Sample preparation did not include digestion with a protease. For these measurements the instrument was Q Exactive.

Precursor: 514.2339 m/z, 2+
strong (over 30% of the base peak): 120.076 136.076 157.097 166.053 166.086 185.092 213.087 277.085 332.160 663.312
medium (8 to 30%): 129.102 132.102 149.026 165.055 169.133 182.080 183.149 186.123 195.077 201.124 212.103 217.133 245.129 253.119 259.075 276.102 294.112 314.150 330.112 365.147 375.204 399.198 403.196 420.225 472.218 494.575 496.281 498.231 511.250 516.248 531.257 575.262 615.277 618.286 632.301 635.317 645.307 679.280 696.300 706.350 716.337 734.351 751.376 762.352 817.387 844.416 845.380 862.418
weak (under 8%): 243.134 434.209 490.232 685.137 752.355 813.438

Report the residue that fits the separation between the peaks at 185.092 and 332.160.
The gap comes to 147.068. The residue that fits is phenylalanine (F), residue mass 147.068.

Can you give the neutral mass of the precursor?
Neutral mass: 1026.453 Da; formula: (m/z − 1.00728) × 2.

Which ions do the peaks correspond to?
166.053	y1 +M(+15.99)
294.112	y2 +Q
365.147	y3 +A
696.300	y6 +PSF
185.092	b2 +SP
332.160	b3 +F
516.248	b5 +PS
663.312	b6 +F
734.351	b7 +A
276.102	y2-18
277.085	y2-17
632.301	y6-64
679.280	y6-17
314.150	b3-18
498.231	b5-18
645.307	b6-18
716.337	b7-18
845.380	b8-17
157.097	a2
635.317	a6
706.350	a7
217.133	internal PF-28
245.129	internal PF
403.196	internal PSFA
531.257	internal PSFAQ

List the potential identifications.
SPFPSFAQM(+15.99) (confident, 99%)

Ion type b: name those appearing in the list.
b2, b3, b5, b6 and b7.